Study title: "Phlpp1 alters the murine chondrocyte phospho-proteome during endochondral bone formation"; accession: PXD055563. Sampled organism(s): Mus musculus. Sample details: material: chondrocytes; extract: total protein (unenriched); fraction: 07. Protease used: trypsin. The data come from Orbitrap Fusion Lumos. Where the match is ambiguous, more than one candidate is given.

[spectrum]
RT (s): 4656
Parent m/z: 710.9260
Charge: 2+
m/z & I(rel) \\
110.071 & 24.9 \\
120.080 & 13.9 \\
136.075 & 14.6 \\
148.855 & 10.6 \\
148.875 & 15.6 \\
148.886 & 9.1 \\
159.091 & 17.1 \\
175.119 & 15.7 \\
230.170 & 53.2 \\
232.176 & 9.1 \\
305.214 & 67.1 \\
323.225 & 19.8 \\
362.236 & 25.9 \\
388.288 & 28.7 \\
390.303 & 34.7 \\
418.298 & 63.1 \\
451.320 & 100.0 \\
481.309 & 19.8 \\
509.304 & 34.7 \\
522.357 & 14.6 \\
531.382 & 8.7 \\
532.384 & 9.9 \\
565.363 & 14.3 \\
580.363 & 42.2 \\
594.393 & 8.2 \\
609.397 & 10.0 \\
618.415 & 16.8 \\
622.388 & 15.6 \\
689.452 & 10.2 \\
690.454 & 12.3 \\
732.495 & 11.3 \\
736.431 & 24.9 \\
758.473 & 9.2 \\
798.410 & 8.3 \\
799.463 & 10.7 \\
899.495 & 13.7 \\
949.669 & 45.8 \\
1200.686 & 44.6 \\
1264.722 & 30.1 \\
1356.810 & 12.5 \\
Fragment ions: 451.320 (y1), 305.214 (cleaved tag), 509.304 (b2), 362.236 (b1), 736.431 (b4), 481.309 (a2), 622.388 (b3), 136.075 (immonium Y), 522.357 (y2), 120.080 (immonium F), 899.495 (b5), 799.463 (y4), 594.393 (a3)
ID: (+304.21)-GFINYAK(+304.21)
Probability correct: 99%
Modifications: a TMTpro tag on the N-terminus and a TMTpro tag on K7; Elemental formula: C55[13C]14H107N11[15N]4O16; Error: +0.2 ppm; Intensity explained: 38%; Cleavages seen: 6 of 6; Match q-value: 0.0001; Protein match: NEDD4 family-interacting protein 1 (Ndfip1, Q8R0W6); Measured neutral mass: 1419.837 Da; Residues whose order the peaks leave open: none